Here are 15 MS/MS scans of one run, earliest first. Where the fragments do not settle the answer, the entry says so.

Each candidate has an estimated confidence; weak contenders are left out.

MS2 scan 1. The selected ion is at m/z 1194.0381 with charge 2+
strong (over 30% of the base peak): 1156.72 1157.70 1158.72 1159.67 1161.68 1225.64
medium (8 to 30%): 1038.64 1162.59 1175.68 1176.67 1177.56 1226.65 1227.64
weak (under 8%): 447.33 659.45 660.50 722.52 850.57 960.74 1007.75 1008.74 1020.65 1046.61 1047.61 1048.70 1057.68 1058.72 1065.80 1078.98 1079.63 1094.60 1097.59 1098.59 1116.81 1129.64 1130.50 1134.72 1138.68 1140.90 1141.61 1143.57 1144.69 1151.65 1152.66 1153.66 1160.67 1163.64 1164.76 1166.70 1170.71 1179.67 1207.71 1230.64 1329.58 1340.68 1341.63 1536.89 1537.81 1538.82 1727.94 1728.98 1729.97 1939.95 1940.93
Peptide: GGDM(+15.99)SEEKPVDPAPTTVPDGENK as its M+1 isotope (confidence 90%)
Mods: oxidation on M4
Calculated monoisotopic mass: 2385.0642 Da
Matched intensity: 30%
Measured neutral mass: 2386.062 Da (M+1 peak)
Order not shown by the fragments: G1-K8, P9-V10, P12-A13, T15-V17, P18-D19, G20-K23
Assignments: 447.33 [y(4)]; 659.45 [y(6)]; 660.50 [y(6) isotope]; 850.57 [b(8)]; 960.74 [y(9)]; 1046.61 [b(10)]; 1057.68 [y(10)]; 1058.72 [y(10) isotope]; 1143.57 [b(11)-H2O]; 1161.68 [b(11)]; 1162.59 [b(11) isotope]; 1207.71 [y(12)-H2O]; 1225.64 [y(12)]; 1226.65 [y(12) isotope]; 1329.58 [b(13)]; 1536.89 [y(15)]; 1537.81 [y(15) isotope]; 1727.94 [b(17)]; 1728.98 [b(17) isotope]; 1939.95 [b(19)]; 1940.93 [b(19) isotope]

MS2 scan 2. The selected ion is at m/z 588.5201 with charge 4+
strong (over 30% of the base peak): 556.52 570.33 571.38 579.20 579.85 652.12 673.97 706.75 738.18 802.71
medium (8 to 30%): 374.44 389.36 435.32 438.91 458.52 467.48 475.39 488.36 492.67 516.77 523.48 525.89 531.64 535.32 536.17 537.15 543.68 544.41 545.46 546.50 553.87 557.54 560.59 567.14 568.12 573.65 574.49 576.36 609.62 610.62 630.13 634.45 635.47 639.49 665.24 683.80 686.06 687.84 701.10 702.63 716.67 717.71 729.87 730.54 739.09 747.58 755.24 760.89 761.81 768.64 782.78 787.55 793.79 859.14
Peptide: HM(+15.99)MAFIEQEAN(+0.98)EKAEEIDAK (confidence 50%) or HM(+15.99)MAFIEQEANEKAEEIDAK as its M+1 isotope (confidence 20%) or HMM(+15.99)AFIEQ(+0.98)EANEKAEEIDAK (confidence 10%) or HM(+15.99)MAFIEQ(+0.98)EANEKAEEIDAK (confidence 10%)
Measured neutral mass: 2350.051 Da
Assignments (top candidate): 574.49 [y(10)++]; 673.97 [b(17)+++ or y(12)++]; 738.18 [y(13)++]; 802.71 [y(14)++]

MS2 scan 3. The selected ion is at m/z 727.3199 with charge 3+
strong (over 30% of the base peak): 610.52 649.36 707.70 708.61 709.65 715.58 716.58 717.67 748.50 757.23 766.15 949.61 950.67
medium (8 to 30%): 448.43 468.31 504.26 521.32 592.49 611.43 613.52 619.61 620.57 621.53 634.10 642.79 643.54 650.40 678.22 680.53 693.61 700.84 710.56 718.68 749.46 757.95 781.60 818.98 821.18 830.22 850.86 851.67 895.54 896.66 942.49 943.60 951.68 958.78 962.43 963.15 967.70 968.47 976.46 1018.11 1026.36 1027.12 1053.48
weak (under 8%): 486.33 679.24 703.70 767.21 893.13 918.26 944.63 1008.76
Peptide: GPQLFHM(+15.99)DPSGTFVQC(+57.02)DAR as its M+1 isotope (confidence 20%) or GPQ(+0.98)LFHM(+15.99)DPSGTFVQC(+57.02)DAR (confidence 15%) or GPQLFHM(+15.99)DPSGTFVQ(+0.98)C(+57.02)DAR (confidence 10%)
Measured neutral mass: 2178.938 Da (M+1 peak)
Assignments (top candidate): 504.26 [y(4)-NH3]; 521.32 [y(4)]; 592.49 [b(11)++]; 619.61 [y(11)++]; 642.79 [b(12)++]; 649.36 [y(5)]; 650.40 [y(5) isotope]; 680.53 [b(6)]; 748.50 [y(6)]; 749.46 [y(6) isotope]; 766.15 [b(14)++]; 818.98 [y(14)++]; 830.22 [b(15)++]; 895.54 [y(7)]; 896.66 [y(7) isotope]; 942.49 [b(8)]; 943.60 [b(8) isotope]; 967.70 [b(17)++]; 1053.48 [y(9)]

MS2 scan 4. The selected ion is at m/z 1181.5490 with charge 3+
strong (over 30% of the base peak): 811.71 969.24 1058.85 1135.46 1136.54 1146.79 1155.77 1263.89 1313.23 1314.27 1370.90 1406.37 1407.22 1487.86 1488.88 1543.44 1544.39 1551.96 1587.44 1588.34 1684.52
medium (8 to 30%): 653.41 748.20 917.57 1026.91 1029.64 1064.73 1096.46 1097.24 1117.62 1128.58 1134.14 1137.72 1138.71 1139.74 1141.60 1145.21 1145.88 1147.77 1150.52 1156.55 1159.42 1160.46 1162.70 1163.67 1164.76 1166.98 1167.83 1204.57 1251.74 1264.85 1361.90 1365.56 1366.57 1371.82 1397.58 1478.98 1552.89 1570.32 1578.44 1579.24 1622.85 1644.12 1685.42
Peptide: AALLAQYADVTDEEDEADKKDDAGASTAN(+0.98)VSSDR (confidence 60%) or AALLAQYADVTDEEDEADKKDDAGASTANVSSDR as its M+1 isotope (confidence 30%)
The 1 Da shift has two readings: isotope or deamidation.
Measured neutral mass: 3541.625 Da
Assignments (top candidate): 917.57 [b(9)]; 969.24 [y(19)++]; 1026.91 [y(20)++]; 1058.85 [y(30)+++]; 1117.62 [b(11)]; 1146.79 [b(21)++]; 1155.77 [y(22)++]; 1251.74 [y(13)]; 1263.89 [y(24)++]; 1366.57 [y(14)]; 1370.90 [y(26)++]; 1397.58 [b(27)++ or y(27)-H2O++]; 1406.37 [y(27)++]; 1487.86 [y(28)++]; 1551.96 [y(29)++]; 1587.44 [y(30)++]; 1622.85 [y(16)]; 1644.12 [y(31)++]; 1684.52 [b(33)++]

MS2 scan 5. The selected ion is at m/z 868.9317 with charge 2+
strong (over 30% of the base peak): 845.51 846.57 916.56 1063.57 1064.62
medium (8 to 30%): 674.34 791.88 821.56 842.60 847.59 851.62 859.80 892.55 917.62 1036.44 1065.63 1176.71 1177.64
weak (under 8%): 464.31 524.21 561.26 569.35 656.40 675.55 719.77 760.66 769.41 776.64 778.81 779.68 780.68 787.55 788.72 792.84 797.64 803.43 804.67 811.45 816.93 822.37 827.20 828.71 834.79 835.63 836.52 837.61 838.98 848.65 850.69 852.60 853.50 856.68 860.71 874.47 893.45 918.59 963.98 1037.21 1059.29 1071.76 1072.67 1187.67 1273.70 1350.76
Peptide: LGESC(+71.04)IFAPANVTSEK (confidence 40%)
Measured neutral mass: 1735.849 Da
Assignments: 464.31 [y(4)]; 561.26 [b(5)]; 656.40 [b(6)-H2O]; 674.34 [b(6)]; 803.43 [b(7)-H2O]; 821.56 [b(7)]; 822.37 [b(7) isotope]; 845.51 [y(8)]; 846.57 [y(8) isotope]; 859.80 [precursor-H2O++]; 874.47 [b(8)-H2O]; 892.55 [b(8)]; 893.45 [b(8) isotope]; 916.56 [y(9)]; 917.62 [y(9) isotope]; 1063.57 [y(10)]; 1064.62 [y(10) isotope]; 1176.71 [y(11)]; 1177.64 [y(11) isotope]; 1273.70 [b(12)]; 1350.76 [y(12)]

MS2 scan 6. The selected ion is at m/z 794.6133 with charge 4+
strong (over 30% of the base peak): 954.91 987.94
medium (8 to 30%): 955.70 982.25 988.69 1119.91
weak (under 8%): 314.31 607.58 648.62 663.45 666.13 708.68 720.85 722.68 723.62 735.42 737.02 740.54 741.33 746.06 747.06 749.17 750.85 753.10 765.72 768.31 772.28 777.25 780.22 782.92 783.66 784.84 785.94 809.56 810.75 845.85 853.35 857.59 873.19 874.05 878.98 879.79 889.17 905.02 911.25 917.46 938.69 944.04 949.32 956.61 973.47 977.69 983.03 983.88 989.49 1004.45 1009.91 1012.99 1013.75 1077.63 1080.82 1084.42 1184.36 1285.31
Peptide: TLVLDC(+71.04)HYPEDEIGHEDEAESDIFSIK (confidence 65%)
Measured neutral mass: 3174.424 Da
Assignments: 809.56 [y(7)]; 810.75 [y(7) isotope]; 954.91 [y(24)+++]; 982.25 [y(25)-NH3+++ or y(25)-H2O+++]; 987.94 [y(25)+++]; 988.69 [a(8)]; 1119.91 [b(19)++]; 1285.31 [b(22)++]

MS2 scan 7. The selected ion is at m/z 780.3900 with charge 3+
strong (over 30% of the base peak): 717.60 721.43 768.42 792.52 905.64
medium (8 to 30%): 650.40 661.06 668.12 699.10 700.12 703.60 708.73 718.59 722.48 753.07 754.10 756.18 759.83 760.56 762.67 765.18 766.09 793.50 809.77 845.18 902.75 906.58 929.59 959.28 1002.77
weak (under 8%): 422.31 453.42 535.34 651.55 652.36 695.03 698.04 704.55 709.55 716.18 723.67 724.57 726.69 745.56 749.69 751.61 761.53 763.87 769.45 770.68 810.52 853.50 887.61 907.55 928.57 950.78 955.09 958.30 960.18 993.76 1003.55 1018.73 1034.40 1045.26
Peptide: VSTEGHLYN(+0.98)GFNIIAADLSTSK as its M+1 isotope (confidence 55%) or VSTEGHLYN(+0.98)GFN(+0.98)IIAADLSTSK (confidence 25%) or VSTEGHLYNGFN(+0.98)IIAADLSTSK as its M+1 isotope (confidence 5%)
The 1 Da shift has two readings: isotope or deamidation.
Measured neutral mass: 2338.148 Da (M+1 peak)
Assignments (top candidate): 422.31 [y(4)]; 535.34 [y(5)]; 650.40 [y(6)]; 651.55 [y(6) isotope]; 661.06 [b(12)++]; 717.60 [b(13)++]; 721.43 [y(7)]; 722.48 [y(7) isotope]; 724.57 [b(7)]; 765.18 [b(14)-H2O++]; 792.52 [y(8)]; 793.50 [y(8) isotope]; 809.77 [b(15)++]; 845.18 [b(16)++]; 902.75 [b(17)++]; 905.64 [y(9)]; 906.58 [y(9) isotope]; 959.28 [b(18)++]; 1002.77 [b(19)++]; 1018.73 [y(10)]

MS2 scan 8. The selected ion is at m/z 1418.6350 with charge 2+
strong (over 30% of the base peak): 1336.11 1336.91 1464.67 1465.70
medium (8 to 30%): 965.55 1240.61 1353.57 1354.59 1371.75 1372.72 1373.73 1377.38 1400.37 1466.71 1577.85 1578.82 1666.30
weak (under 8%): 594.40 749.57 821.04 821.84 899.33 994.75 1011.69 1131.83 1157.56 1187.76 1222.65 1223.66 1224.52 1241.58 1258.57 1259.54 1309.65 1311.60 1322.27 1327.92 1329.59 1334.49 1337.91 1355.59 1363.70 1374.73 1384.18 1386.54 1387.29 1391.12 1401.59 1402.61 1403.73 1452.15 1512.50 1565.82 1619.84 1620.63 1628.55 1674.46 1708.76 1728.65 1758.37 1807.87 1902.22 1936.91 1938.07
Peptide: TIDDEPVEETEIPC(+57.02)EISELYDNPK as its M+1 isotope (confidence 70%)
Measured neutral mass: 2835.255 Da (M+1 peak)
Assignments: 749.57 [y(6)]; 899.33 [b(8)]; 965.55 [y(8)]; 1131.83 [y(19)++]; 1240.61 [b(11)-H2O]; 1258.57 [b(11)]; 1259.54 [b(11) isotope]; 1353.57 [b(12)-H2O]; 1354.59 [b(12)-H2O isotope]; 1371.75 [b(12)]; 1372.72 [b(12) isotope]; 1464.67 [y(12)]; 1465.70 [y(12) isotope]; 1577.85 [y(13)]; 1578.82 [y(13) isotope]; 1807.87 [y(15)]; 1936.91 [y(16)]; 1938.07 [y(16) isotope]

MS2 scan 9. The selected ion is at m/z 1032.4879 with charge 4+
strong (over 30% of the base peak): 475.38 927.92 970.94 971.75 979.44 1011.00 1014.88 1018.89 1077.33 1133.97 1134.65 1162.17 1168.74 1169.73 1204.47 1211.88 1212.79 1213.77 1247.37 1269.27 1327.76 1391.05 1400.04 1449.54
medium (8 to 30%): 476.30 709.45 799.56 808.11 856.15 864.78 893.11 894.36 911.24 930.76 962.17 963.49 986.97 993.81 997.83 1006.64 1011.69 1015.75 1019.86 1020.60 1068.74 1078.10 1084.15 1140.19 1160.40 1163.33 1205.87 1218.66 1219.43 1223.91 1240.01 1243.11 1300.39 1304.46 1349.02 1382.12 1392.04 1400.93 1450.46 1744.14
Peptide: EWYQQTHEQQQQLN(+0.98)VLVLASSSTVVM(+15.99)QDESFPAC(+57.02)K as its M+1 isotope (confidence 55%) or EWYQQTHEQQQ(+0.98)QLNVLVLASSSTVVM(+15.99)QDESFPAC(+57.02)K as its M+1 isotope (confidence 25%)
Measured neutral mass: 4125.922 Da (M+1 peak)
Assignments (top candidate): 475.38 [y(4)]; 476.30 [y(4) isotope]; 709.45 [y(6)]; 808.11 [b(12)++ or y(14)++]; 864.78 [b(13)++]; 930.76 [y(17)++]; 986.97 [y(18)++]; 1068.74 [b(17)-H2O++]; 1077.33 [b(17)++]; 1133.97 [b(18)++]; 1169.73 [b(19)++]; 1300.39 [b(22)++]; 1327.76 [y(11)]; 1400.04 [b(24)++]; 1449.54 [b(25)++]

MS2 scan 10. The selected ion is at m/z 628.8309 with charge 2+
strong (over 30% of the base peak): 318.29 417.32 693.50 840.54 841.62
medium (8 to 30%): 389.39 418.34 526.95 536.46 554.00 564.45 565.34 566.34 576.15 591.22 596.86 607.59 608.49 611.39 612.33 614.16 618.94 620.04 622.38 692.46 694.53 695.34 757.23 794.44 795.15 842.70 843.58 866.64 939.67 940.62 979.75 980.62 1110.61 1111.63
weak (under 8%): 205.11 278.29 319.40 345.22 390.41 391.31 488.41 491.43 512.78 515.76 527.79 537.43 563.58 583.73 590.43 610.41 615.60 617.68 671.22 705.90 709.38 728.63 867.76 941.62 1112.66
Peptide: GFLVFAGC(+71.04)LMK (confidence 90%)
Mods: propionamide on C8
Calculated monoisotopic mass: 1255.6457 Da
Matched intensity: 56%
Measured neutral mass: 1255.647 Da
Order not shown by the fragments: G1-F2
Assignments: 205.11 [b(2)]; 278.29 [y(2)]; 318.29 [b(3)]; 389.39 [a(4)]; 391.31 [y(3)]; 417.32 [b(4)]; 418.34 [b(4) isotope]; 526.95 [y(9)++]; 536.46 [a(5)]; 564.45 [b(5)]; 565.34 [y(4)]; 566.34 [y(4) isotope]; 620.04 [precursor-H2O++]; 622.38 [y(5)]; 692.46 [b(7)]; 693.50 [y(6)]; 694.53 [y(6) isotope]; 840.54 [y(7)]; 866.64 [b(8)]; 939.67 [y(8)]; 979.75 [b(9)]; 1110.61 [b(10)]; 1111.63 [b(10) isotope]

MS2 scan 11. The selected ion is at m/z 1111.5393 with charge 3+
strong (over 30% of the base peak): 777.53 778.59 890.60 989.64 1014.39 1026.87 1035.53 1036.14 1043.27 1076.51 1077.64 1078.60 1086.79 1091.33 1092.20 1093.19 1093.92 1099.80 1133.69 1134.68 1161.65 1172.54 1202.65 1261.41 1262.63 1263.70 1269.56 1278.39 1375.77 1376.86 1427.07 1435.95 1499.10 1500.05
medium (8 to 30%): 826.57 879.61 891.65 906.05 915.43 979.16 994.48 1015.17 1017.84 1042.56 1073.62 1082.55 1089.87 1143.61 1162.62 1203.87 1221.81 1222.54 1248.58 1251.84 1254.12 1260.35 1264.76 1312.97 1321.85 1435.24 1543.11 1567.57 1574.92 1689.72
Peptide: EASHAGSWYTASGPQLNAQLEGWLSQVQSTK as its M+1 isotope (confidence 45%) or EASHAGSWYTASGPQLN(+0.98)AQLEGWLSQVQSTK (confidence 30%) or EASHAGSWYTASGPQ(+0.98)LNAQLEGWLSQVQSTK (confidence 5%)
Measured neutral mass: 3331.596 Da (M+1 peak)
Assignments (top candidate): 777.53 [y(7)]; 778.59 [y(7) isotope]; 826.57 [b(8)]; 879.61 [b(17)++]; 890.60 [y(8)]; 891.65 [y(8) isotope]; 906.05 [b(18)-H2O++]; 979.16 [b(19)++]; 989.64 [b(9)]; 1014.39 [y(18)++]; 1035.53 [b(20)++]; 1042.56 [y(19)++]; 1076.51 [y(9)]; 1077.64 [y(9) isotope]; 1133.69 [y(10)]; 1134.68 [y(10) isotope]; 1143.61 [b(11)-H2O]; 1161.65 [b(11)]; 1162.62 [b(11) isotope]; 1172.54 [y(22)++]; 1221.81 [b(23)++]; 1248.58 [b(12)]; 1254.12 [y(23)++]; 1262.63 [y(11)]; 1263.70 [y(11) isotope]; 1278.39 [b(24)++]; 1312.97 [b(25)-H2O++]; 1321.85 [b(25)++]; 1375.77 [y(12)]; 1435.24 [b(27)++]; 1499.10 [b(28)++]; 1543.11 [b(29)++]; 1574.92 [y(14)]

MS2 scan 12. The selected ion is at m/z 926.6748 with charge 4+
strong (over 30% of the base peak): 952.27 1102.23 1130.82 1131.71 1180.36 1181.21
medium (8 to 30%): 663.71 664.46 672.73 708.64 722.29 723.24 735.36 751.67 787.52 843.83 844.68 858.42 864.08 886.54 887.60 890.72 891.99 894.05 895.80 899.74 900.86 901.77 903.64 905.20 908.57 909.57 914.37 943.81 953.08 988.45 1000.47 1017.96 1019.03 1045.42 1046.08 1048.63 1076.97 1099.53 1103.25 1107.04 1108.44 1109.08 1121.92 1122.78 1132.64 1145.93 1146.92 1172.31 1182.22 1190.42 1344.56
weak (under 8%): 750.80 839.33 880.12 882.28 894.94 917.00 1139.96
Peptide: LHLDEDYPC(+57.02)SLVGNWN(+0.98)TWYGEQDQAVHLWR as its M+1 isotope (confidence 25%) or LHLDEDYPC(+57.02)SLVGN(+0.98)WNTWYGEQDQAVHLWR as its M+1 isotope (confidence 15%) or LHLDEDYPC(+57.02)SLVGN(+0.98)WN(+0.98)TWYGEQDQAVHLWR (confidence 10%)
The 1 Da shift has two readings: isotope or deamidation.
Measured neutral mass: 3702.670 Da (M+1 peak)
Assignments (top candidate): 952.27 [y(15)++]; 1045.42 [y(16)++]; 1130.82 [y(18)++]; 1180.36 [y(19)++]

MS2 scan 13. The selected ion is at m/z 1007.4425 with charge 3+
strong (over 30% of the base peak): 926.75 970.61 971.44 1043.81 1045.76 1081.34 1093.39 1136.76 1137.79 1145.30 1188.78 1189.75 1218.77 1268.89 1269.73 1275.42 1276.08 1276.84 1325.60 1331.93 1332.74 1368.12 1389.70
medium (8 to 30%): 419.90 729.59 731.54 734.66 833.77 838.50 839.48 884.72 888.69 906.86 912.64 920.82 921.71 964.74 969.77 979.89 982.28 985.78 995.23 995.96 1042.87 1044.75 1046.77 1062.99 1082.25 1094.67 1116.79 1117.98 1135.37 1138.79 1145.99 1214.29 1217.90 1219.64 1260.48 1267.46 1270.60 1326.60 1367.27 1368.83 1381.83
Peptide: IEQLC(+57.02)SGAAYC(+57.02)Q(+0.98)FM(+15.99)DMLFPGC(+57.02)VHLR (confidence 60%) or IEQLC(+57.02)SGAAYC(+57.02)Q(+0.98)FMDM(+15.99)LFPGC(+57.02)VHLR (confidence 30%)
The site of the modification is ambiguous.
Measured neutral mass: 3019.306 Da
Assignments (top candidate): 419.90 [y(7)++]; 838.50 [y(7)]; 839.48 [y(7) isotope]; 884.72 [y(14)++]; 926.75 [y(23)+++]; 964.74 [y(15)++]; 1045.76 [y(16)++]; 1081.34 [y(17)++]; 1093.39 [b(10)]; 1145.30 [y(19)++]; 1188.78 [y(20)++]; 1268.89 [y(21)++]; 1325.60 [y(22)++]; 1367.27 [b(23)++]; 1389.70 [y(23)++]

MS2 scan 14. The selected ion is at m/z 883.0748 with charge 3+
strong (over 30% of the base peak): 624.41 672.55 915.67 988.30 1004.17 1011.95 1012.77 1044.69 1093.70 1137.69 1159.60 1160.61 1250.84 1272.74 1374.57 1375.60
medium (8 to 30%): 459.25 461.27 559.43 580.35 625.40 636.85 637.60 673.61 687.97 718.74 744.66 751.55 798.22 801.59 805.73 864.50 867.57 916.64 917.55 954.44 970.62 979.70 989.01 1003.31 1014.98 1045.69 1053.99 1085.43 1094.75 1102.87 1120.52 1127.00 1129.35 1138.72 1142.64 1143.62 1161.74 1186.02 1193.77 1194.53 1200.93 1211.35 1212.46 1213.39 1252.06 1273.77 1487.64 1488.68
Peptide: AFELYDQDGN(+0.98)GYIDENELDALLK as its M+1 isotope (confidence 85%)
Mods: deamidation on N10
Calculated monoisotopic mass: 2645.2021 Da
Matched intensity: 57%
Measured neutral mass: 2646.203 Da (M+1 peak)
Order not shown by the fragments: A1-L4, D6-Q7, D8-G11, D14-E15, D19-A20
Assignments: 461.27 [b(4)]; 559.43 [y(5)]; 580.35 [y(10)++]; 624.41 [b(5)]; 625.40 [b(5) isotope]; 636.85 [y(11)++]; 672.55 [y(6)]; 687.97 [b(12)++]; 718.74 [y(12)++]; 744.66 [b(13)++]; 801.59 [y(7)]; 867.57 [b(7)]; 915.67 [y(8)]; 916.64 [y(8) isotope]; 954.44 [y(17)++ or a(8)]; 988.30 [b(17)++]; 1011.95 [y(18)++]; 1044.69 [y(9) or b(18)++]; 1093.70 [y(19)++]; 1137.69 [b(20)++]; 1142.64 [y(10)-NH3]; 1159.60 [y(10)]; 1211.35 [b(11)]; 1212.46 [b(11) isotope]; 1250.84 [b(22)++]; 1272.74 [y(11)]; 1273.77 [y(11) isotope]; 1374.57 [b(12)]; 1375.60 [b(12) isotope]; 1487.64 [b(13)]; 1488.68 [b(13) isotope]

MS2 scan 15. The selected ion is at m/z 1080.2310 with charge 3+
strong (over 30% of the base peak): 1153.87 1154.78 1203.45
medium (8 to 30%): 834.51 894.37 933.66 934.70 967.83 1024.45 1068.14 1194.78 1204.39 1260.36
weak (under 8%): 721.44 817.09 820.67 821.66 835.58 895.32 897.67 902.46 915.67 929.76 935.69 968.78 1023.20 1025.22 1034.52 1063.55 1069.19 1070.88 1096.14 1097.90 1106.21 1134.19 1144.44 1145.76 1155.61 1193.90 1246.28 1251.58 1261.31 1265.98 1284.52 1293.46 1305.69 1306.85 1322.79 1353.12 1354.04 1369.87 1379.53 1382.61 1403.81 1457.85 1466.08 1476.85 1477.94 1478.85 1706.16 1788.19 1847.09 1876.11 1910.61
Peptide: LYEEWLVN(+0.98)GSLFPAAAPVLVIEADHNLEK (confidence 50%) or LYEEWLVNGSLFPAAAPVLVIEADHN(+0.98)LEK (confidence 35%)
The site of the modification is ambiguous.
Measured neutral mass: 3237.671 Da
Assignments (top candidate): 721.44 [b(5)]; 834.51 [b(6)]; 835.58 [b(6) isotope]; 894.37 [y(17)++]; 933.66 [b(7)]; 934.70 [b(7) isotope]; 967.83 [y(18)++]; 1024.45 [y(19)++]; 1096.14 [y(21)++]; 1153.87 [y(22)++]; 1203.45 [y(23)++]; 1305.69 [b(11)]; 1306.85 [b(11) isotope]; 1476.85 [y(13)]

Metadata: Sample: Mus musculus. Part of a tissue atlas of mouse protein expression and phosphorylation across nine tissues. These runs hold brain protein expression profiled by GeLC-MS, with 12 gel slices, and testis phosphoproteome profiled by SCX fractionation and IMAC enrichment, with 12 fractions each injected twice. Experimental condition: run type: fraction series; material: brain; extract: whole proteome, in-gel tryptic digest; fraction: 10. Peptides were produced with trypsin as the protease. Fragmentation by CID; spectra measured on LTQ Orbitrap. Fragment masses are of low resolution, good to about 0.5 m/z.